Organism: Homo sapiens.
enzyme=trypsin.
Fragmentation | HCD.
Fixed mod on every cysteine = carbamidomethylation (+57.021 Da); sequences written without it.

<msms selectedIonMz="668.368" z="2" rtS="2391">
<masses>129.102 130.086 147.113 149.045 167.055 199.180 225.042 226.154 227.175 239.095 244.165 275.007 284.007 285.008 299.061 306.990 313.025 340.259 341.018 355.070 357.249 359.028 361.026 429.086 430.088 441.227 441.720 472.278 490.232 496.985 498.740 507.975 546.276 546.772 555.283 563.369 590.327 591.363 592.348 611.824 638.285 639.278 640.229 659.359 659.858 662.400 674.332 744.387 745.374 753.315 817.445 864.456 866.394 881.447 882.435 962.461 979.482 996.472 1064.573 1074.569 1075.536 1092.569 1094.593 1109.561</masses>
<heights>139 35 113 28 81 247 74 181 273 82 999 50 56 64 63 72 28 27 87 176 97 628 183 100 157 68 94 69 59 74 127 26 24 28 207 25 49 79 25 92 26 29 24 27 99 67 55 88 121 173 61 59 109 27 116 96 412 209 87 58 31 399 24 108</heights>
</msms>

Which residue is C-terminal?
That is lysine (K).

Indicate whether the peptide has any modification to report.
Yes - deamidation on N9.

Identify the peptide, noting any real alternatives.
#1 LLLNHASDN[+0.9840]IPK	99%

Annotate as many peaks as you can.
y(1)	147.113
y(2)	244.165
y(3)	357.249
y(4)	472.278
y(6)	674.332
y(7)	745.374
y(8)	882.435
y(8)++	441.720
y(9)	996.472
y(9)++	498.740
y(10)	1109.561
y(10)++	555.283
y(11)++	611.824
b(2)	227.175
b(3)	340.259
b(5)	591.363
b(6)	662.400
b(8)	864.456
b(9)	979.482
b(10)	1092.569
y(1)-H2O	129.102
y(1)-NH3	130.086
y(2)-H2O	226.154
y(9)-NH3++	490.232
y(10)-H2O++	546.276
y(10)-NH3++	546.772
b(9)-NH3	962.461
b(10)-H2O	1074.569
b(10)-NH3	1075.536
a(2)	199.180
a(5)	563.369
a(10)	1064.573
precursor-H2O++	659.359
precursor-NH3++	659.858

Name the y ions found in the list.
y1, y2, y3, y4, y6, y7, y8, y9, y10 and y11.

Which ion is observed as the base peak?
m/z 244.165 represents y(2), namely the last 2 residues (PK), charge 1+.